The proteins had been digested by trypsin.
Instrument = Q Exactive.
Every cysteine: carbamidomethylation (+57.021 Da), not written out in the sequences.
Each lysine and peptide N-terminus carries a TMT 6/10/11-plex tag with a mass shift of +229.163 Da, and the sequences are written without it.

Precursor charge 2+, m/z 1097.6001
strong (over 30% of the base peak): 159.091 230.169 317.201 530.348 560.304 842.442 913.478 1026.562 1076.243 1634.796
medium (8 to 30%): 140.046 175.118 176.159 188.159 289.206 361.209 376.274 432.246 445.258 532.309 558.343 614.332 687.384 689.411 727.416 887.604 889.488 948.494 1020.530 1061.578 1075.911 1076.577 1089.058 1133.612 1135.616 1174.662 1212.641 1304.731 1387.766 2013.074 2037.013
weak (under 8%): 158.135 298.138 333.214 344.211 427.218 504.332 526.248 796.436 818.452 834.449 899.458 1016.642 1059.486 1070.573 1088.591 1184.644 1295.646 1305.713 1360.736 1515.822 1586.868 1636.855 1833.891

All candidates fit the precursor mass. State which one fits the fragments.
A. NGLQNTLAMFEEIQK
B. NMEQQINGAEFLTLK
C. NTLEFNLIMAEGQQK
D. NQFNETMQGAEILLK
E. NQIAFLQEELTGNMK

C, peptide NTLEFNLIMAEGQQK.

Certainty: 99%
Fragment annotation:
* 230.169 = whole tag
* 344.211 = b1
* 376.274 = y1
* 445.258 = b2
* 504.332 = y2
* 530.348 = a3
* 558.343 = b3
* 687.384 = b4
* 689.411 = y4
* 818.452 = y5
* 834.449 = b5
* 889.488 = y6
* 948.494 = b6
* 1020.530 = y7
* 1061.578 = b7
* 1088.591 = precursor-H2O 2+
* 1133.612 = y8
* 1174.662 = b8
* 1360.736 = y10
* 1636.855 = y12